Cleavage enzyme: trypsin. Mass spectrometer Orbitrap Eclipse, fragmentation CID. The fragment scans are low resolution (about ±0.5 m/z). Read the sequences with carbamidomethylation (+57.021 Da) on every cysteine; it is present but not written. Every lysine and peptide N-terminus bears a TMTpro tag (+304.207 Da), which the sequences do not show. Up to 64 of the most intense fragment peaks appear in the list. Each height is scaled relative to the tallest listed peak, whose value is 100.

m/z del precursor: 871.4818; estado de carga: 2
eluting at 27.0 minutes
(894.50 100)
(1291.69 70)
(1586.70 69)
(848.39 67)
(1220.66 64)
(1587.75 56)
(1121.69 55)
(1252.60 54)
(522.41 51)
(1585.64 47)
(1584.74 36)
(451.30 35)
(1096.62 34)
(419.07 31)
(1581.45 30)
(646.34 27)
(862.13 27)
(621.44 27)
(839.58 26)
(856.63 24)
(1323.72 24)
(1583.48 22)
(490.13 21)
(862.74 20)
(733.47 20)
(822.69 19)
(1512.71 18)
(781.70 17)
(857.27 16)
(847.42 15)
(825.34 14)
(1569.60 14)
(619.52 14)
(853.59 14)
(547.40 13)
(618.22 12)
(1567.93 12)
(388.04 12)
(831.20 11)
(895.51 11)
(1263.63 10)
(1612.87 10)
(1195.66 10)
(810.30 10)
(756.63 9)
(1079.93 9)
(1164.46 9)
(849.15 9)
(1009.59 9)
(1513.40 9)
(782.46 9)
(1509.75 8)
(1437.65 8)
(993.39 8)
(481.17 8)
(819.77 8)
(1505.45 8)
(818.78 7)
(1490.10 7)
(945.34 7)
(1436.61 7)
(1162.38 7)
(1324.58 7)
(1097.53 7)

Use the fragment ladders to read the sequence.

Charge 2+ and m/z 871.4818 put the neutral mass of the precursor at 1740.949 Da.

Starting from water plus a proton (19.018), the y series reads from the C-terminus:
y1 451.30: +432.28 = K(+304.21)
y2 522.41: +71.11 = A
y3 621.44: +99.03 = V
y? 894.50: +273.06 = a gap consistent with C(+57.02) + L/I, or S + W
y? 1009.59: +115.09 = D
y? 1096.62: +87.03 = S
y? 1195.66: +99.04 = V
y? 1252.60: +56.94 = G
y? 1323.72: +71.12 = A
Last y ion to MH+: 418.24 = N with the terminal +304.21

b series, reading in from the N-terminus, initial value a proton (1.007):
b1 419.07: +418.06 = N with the terminal +304.21
b? 547.40: +128.33 = a gap consistent with Q, or A + G
b? 646.34: +98.94 = V
b? 733.47: +87.13 = S
b? 848.39: +114.92 = D
b? 1121.69: +273.30 = a gap consistent with C(+57.02) + L/I, or S + W
b? 1220.66: +98.97 = V
b? 1291.69: +71.03 = A
MH+ minus water minus the last b ion: 432.26 = K(+304.21)

So far the sequence reads NAGVSD[273.30]VAK, with masses in place of the unread parts.

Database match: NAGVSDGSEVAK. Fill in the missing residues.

The gap of 273.30 is GSE, calculated 273.096.
Whole peptide: calculated 1740.950 Da, measured 1740.949.

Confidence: very strong, 99%
Peak labels:
  419.07 b1
  451.30 y1
  522.41 y2
  547.40 b3
  621.44 y3
  646.34 b4
  733.47 b5
  848.39 b6
  862.74 precursor-H2O^2+
  894.50 y6
  895.51 y6 13C
  1009.59 y7
  1096.62 y8
  1097.53 y8 13C
  1121.69 b9
  1195.66 y9
  1220.66 b10
  1252.60 y10
  1263.63 a11
  1291.69 b11
  1323.72 y11
  1324.58 y11 13C